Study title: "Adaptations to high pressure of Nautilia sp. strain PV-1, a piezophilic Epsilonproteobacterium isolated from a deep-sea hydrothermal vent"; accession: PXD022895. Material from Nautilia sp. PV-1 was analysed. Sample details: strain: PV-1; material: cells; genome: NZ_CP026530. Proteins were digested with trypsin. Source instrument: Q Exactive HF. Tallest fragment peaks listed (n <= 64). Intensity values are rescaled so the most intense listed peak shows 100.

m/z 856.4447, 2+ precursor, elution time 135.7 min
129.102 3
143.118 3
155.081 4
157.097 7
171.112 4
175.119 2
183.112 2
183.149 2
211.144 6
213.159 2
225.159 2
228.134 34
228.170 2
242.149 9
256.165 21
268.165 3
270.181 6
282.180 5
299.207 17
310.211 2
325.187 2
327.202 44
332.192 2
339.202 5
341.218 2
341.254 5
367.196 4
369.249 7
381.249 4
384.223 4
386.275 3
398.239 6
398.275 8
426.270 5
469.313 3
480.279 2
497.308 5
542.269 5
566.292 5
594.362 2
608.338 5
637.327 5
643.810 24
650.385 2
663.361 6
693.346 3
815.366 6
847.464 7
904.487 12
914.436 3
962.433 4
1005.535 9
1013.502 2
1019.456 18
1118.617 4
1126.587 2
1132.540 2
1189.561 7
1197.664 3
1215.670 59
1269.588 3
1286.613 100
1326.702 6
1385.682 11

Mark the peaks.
[(129.102, "a2"), (143.118, "int(VA-CO)"), (155.081, "int(PG)"), (157.097, "b2"), (171.112, "int(VA)"), (175.119, "y1"), (228.134, "b3"), (268.165, "int(PGI)"), (270.181, "int(VAV)"), (299.207, "a4"), (325.187, "int(PGIG)"), (327.202, "b4"), (398.275, "a5"), (426.270, "b5"), (542.269, "y4"), (643.810, "y12++"), (693.346, "y13++"), (815.366, "y7"), (962.433, "y8"), (1019.456, "y9"), (1132.540, "y10"), (1189.561, "y11"), (1269.588, "y12-NH3"), (1286.613, "y12"), (1385.682, "y13")]

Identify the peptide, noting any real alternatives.
GVAVVPGIGFGSEGYFR [99%]
Probably co-isolated: VGVLQPLTGPIASFGQK, charge 2, m/z 856.49; its peaks: b3 256.165, y3 332.192, b4 369.249, b5 497.308, y5 566.292, b6 594.362, y6 637.327, y8 847.464, y9 904.487, y10 1005.535, y11 1118.617, y12 1215.670